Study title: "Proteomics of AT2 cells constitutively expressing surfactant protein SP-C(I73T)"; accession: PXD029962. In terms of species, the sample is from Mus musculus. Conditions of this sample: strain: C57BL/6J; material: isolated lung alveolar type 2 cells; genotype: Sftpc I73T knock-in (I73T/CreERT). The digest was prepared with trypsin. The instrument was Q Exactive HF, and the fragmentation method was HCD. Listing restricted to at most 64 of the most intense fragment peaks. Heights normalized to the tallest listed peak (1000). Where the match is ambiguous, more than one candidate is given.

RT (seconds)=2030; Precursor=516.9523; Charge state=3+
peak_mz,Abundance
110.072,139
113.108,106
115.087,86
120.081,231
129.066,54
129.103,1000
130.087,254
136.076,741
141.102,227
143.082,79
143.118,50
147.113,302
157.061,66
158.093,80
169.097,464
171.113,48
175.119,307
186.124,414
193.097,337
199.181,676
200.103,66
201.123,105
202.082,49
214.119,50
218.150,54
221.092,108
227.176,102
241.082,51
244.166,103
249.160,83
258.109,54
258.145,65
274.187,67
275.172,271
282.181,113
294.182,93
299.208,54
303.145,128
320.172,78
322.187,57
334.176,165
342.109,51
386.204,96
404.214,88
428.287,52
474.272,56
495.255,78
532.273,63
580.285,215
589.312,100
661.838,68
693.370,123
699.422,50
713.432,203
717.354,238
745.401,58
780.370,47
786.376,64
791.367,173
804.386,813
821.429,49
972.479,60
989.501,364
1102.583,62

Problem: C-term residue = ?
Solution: Lysine, written K.

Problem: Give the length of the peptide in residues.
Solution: 14 residues.

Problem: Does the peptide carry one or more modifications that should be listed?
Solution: Affirmative: carbamidomethylation on K6.

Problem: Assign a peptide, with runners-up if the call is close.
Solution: ILGYIK(+57.02)SGQQEGAK
Certainty: 0.90

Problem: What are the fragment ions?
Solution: 129.07 [int. GA], 129.10 [y1-H2O], 130.09 [y1-NH3], 136.08 [imm(Y)], 143.12 [int. LG-CO], 147.11 [y1], 171.11 [int. LG], 193.10 [int. GY-CO], 199.18 [a2], 201.12 [y2-NH3], 218.15 [y2], 221.09 [int. GY], 227.18 [b2], 258.11 [int. QE], 258.15 [y3-NH3], 275.17 [y3], 299.21 [int. IK(+57.02)], 334.18 [int. LGY], 386.20 [y4-H2O], 404.21 [y4], 495.26 [y9 2+], 532.27 [y5], 661.84 [y12 2+], 717.35 [y7], 786.38 [y8-H2O], 804.39 [y8], 972.48 [y9-NH3], 989.50 [y9], 1102.58 [y10]

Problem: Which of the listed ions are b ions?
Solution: b2.

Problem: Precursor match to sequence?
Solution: m/z (calc) = 516.9509; error = +2.8 ppm.

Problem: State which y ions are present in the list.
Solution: y1, y2, y3, y4, y5, y7, y8, y9, y10 and y12.